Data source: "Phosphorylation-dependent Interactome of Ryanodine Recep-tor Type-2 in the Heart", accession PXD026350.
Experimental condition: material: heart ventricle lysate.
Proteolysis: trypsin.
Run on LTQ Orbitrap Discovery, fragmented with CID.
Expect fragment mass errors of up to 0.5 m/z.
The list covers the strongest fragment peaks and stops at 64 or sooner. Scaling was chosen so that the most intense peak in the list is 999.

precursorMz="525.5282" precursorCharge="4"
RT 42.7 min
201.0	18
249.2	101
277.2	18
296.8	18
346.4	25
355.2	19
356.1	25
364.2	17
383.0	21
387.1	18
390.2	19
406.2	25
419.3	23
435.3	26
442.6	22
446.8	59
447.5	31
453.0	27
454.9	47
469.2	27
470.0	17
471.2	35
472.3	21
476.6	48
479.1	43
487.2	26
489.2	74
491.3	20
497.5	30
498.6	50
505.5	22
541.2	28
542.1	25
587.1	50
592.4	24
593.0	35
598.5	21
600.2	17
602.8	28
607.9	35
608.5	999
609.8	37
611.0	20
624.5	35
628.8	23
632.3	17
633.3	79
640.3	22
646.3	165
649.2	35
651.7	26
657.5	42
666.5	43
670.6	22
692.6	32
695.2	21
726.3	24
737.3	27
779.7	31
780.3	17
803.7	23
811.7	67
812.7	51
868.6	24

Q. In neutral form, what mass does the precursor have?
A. Taking the proton mass 1.00728 off the m/z and then multiplying by 4 gives 2098.084 Da.

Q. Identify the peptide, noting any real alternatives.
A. YLSLMEDKNLLLM[+15.9949]DKEK
Match confidence: 98%

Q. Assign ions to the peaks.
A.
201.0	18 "unassigned"
249.2	101 "a2"
277.2	18 "unassigned"
296.8	18 "unassigned"
346.4	25 "unassigned"
355.2	19 "unassigned"
356.1	25 "unassigned"
364.2	17 "unassigned"
383.0	21 "unassigned"
387.1	18 "unassigned"
390.2	19 "unassigned"
406.2	25 "unassigned"
419.3	23 "unassigned"
435.3	26 "unassigned"
442.6	22 "unassigned"
446.8	59 "unassigned"
447.5	31 "unassigned"
453.0	27 "unassigned"
454.9	47 "unassigned"
469.2	27 "unassigned"
470.0	17 "unassigned"
471.2	35 "unassigned"
472.3	21 "unassigned"
476.6	48 "unassigned"
479.1	43 "unassigned"
487.2	26 "unassigned"
489.2	74 "unassigned"
491.3	20 "unassigned"
497.5	30 "unassigned"
498.6	50 "unassigned"
505.5	22 "unassigned"
541.2	28 "unassigned"
542.1	25 "unassigned"
587.1	50 "unassigned"
592.4	24 "unassigned"
593.0	35 "unassigned"
598.5	21 "unassigned"
600.2	17 "unassigned"
602.8	28 "unassigned"
607.9	35 "unassigned"
608.5	999 "b5"
609.8	37 "unassigned"
611.0	20 "unassigned"
624.5	35 "y10++"
628.8	23 "unassigned"
632.3	17 "unassigned"
633.3	79 "unassigned"
640.3	22 "unassigned"
646.3	165 "y16+++"
649.2	35 "unassigned"
651.7	26 "unassigned"
657.5	42 "unassigned"
666.5	43 "y5"
670.6	22 "unassigned"
692.6	32 "unassigned"
695.2	21 "unassigned"
726.3	24 "unassigned"
737.3	27 "unassigned"
779.7	31 "unassigned"
780.3	17 "unassigned"
803.7	23 "unassigned"
811.7	67 "unassigned"
812.7	51 "unassigned"
868.6	24 "unassigned"

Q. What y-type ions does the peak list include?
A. y5, y10 and y16.

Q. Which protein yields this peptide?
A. Ryanodine receptor 2 (Ryr2, E9Q401), residues 305 to 321.

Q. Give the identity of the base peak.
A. m/z 608.5 is due to b5, that is, the first 5 residues (YLSLM), charge 1+.

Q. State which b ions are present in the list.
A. b5.